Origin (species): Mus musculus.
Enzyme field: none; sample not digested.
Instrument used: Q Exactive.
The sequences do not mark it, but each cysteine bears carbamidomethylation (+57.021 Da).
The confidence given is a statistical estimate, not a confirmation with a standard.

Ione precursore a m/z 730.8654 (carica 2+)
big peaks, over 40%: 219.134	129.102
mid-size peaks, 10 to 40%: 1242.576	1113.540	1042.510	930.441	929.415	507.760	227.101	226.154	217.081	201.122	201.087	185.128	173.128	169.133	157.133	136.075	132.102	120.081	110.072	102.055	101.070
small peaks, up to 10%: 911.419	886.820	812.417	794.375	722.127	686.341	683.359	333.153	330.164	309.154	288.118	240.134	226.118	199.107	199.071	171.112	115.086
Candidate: LGKDTNGENIAESL
Probability: 0.99
Calculated monoisotopic mass: 1459.7155 Da
Explained intensity: 33%
Backbone bonds with an ion: 7 of 13
Residues whose order the peaks leave open: L1-G2, K3-G7, E8-N9
Fragment annotation: y(2) 219.134, b(9) 929.415, Imm-E 102.055, y(1) 132.102, b(11) 1113.540, y(2)-H2O 201.122, b(10) 1042.510, b(12) 1242.576, y(3)-H2O 330.164, int AES 288.118, b(7) 686.341, b(9)-H2O 911.419, b(2) 171.112